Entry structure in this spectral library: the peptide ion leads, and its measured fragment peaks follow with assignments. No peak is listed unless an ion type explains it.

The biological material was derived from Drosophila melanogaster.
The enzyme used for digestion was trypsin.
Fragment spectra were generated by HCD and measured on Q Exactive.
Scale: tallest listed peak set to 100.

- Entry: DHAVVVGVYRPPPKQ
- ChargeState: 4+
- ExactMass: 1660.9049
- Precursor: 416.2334
| m/z | Int. | annotation |
| ----- | ----- | ----- |
| 101.07 | 8 | imm Q |
| 110.07 | 22 | imm H |
| 129.10 | 64 | int. VG-28 |
| 130.05 | 37 | y(1)-17 |
| 136.08 | 38 | imm Y |
| 147.08 | 53 | y(1) |
| 157.10 | 11 | int. VG |
| 226.15 | 15 | int. PK |
| 253.09 | 49 | b(2) |
| 306.12 | 10 | b(3)-18 |
| 320.17 | 9 | int. YR |
| 323.21 | 12 | int. PPK |
| 324.13 | 100 | b(3) |
| 395.20 | 12 | a(4) |
| 405.19 | 7 | b(4)-18 |
| 420.26 | 18 | int. PPPK |
| 423.20 | 97 | b(4) |
| 443.25 | 11 | y(7)^2+ |
| 469.28 | 11 | y(4) |
| 476.26 | 35 | int. GVYR |
| 494.27 | 8 | a(5) |
| 521.30 | 22 | y(9)^2+ |
| 522.27 | 55 | b(5) |
| 566.33 | 19 | y(5) |
| 885.49 | 12 | y(7) |
END
Assignment confidence: 99%

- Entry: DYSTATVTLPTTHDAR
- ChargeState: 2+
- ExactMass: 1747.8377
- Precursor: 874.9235
| m/z | Int. | annotation |
| ----- | ----- | ----- |
| 110.07 | 4 | imm H |
| 136.08 | 15 | imm Y |
| 161.09 | 3 | int. ST-28 |
| 171.08 | 7 | int. ST-18 |
| 173.09 | 5 | int. TA |
| 175.12 | 10 | y(1) |
| 189.09 | 4 | int. ST |
| 201.12 | 3 | int. TV |
| 246.16 | 44 | y(2) |
| 251.10 | 45 | a(2) |
| 279.10 | 25 | b(2) |
| 348.12 | 13 | b(3)-18 |
| 361.18 | 5 | y(3) |
| 366.13 | 8 | b(3) |
| 449.17 | 16 | b(4)-18 |
| 498.24 | 6 | y(4) |
| 520.20 | 9 | b(5)-18 |
| 538.21 | 4 | b(5) |
| 552.24 | 6 | int. PTTHD |
| 599.29 | 4 | y(5) |
| 621.25 | 10 | b(6)-18 |
| 639.26 | 5 | b(6) |
| 700.33 | 4 | y(6) |
| 720.32 | 5 | b(7)-18 |
| 780.36 | 7 | y(7)-17 |
| 797.39 | 100 | y(7) |
| 910.47 | 24 | y(8) |
| 994.49 | 5 | y(9)-17 |
| 1011.52 | 71 | y(9) |
| 1110.59 | 28 | y(10) |
| 1211.64 | 34 | y(11) |
| 1282.67 | 14 | y(12) |
| 1383.73 | 5 | y(13) |
END
Assignment confidence: 99%

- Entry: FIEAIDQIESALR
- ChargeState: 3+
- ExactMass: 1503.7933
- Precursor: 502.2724
| m/z | Int. | annotation |
| ----- | ----- | ----- |
| 101.07 | 13 | imm Q |
| 102.06 | 12 | imm E |
| 120.08 | 57 | imm F |
| 157.13 | 6 | int. AI-28 |
| 158.09 | 7 | y(1)-17 |
| 173.09 | 7 | int. EA-28 |
| 175.12 | 37 | y(1) |
| 183.08 | 3 | int. EA-18 |
| 185.13 | 5 | int. AI |
| 201.09 | 9 | int. EA |
| 215.14 | 5 | int. IE-28 |
| 229.12 | 4 | int. ID |
| 233.16 | 55 | a(2) |
| 243.13 | 9 | int. IE |
| 244.09 | 13 | int. DQ |
| 261.16 | 26 | b(2) |
| 270.11 | 3 | int. ESA-18 |
| 271.18 | 10 | y(2)-17 |
| 288.12 | 3 | int. ESA |
| 288.20 | 10 | y(2) |
| 296.16 | 5 | int. IEA-18 |
| 314.17 | 11 | int. IEA |
| 357.18 | 4 | int. IDQ |
| 359.24 | 12 | y(3) |
| 390.20 | 17 | b(3) |
| 399.73 | 4 | y(7)-18^2+ |
| 429.20 | 5 | int. EAID |
| 433.25 | 3 | a(4) |
| 446.27 | 59 | y(4) |
| 461.24 | 32 | b(4) |
| 557.31 | 18 | y(5)-18 |
| 574.32 | 7 | b(5) |
| 575.31 | 100 | y(5) |
| 688.40 | 28 | y(6) |
| 799.43 | 7 | y(7)-17 |
| 816.45 | 3 | y(7) |
| 931.49 | 6 | y(8) |
END
Assignment confidence: 99%